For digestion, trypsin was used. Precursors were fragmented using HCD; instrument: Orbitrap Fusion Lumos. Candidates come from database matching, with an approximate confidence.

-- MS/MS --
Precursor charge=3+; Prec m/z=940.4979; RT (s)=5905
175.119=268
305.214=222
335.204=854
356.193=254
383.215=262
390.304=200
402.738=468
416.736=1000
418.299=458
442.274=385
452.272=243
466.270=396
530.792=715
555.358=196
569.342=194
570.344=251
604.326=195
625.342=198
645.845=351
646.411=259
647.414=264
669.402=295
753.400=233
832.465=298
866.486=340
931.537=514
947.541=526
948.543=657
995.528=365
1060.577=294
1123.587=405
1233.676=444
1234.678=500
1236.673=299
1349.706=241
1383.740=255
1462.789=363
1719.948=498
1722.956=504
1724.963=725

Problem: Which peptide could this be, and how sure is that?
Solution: {"(+304.21)-HLNYVEFTQFLQELQLEHAR": "99%"}

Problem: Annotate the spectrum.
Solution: 175.12 y1; 383.22 y3; 625.34 y5; 753.40 y6; 866.49 y7; 995.53 y8; 1123.59 y9; 1236.67 y10; 1383.74 y11; 442.27 b1; 555.36 b2; 669.40 b3; 335.20 b3^2+; 832.47 b4; 416.74 b4^2+; 931.54 b5; 466.27 b5^2+; 1060.58 b6; 530.79 b6^2+; 604.33 b7^2+; 645.85 b8-18^2+; 305.21 intact tag

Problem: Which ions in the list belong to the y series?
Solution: y1, y3, y5, y6, y7, y8, y9, y10 and y11.

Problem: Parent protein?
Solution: Electrogenic aspartate/glutamate antiporter SLC25A12, mitochondrial (Slc25a12, Q8BH59), residues 144 to 163.

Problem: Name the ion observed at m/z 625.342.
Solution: The signal at m/z 625.342 corresponds to y5, namely the last 5 residues (LEHAR), charge 1+.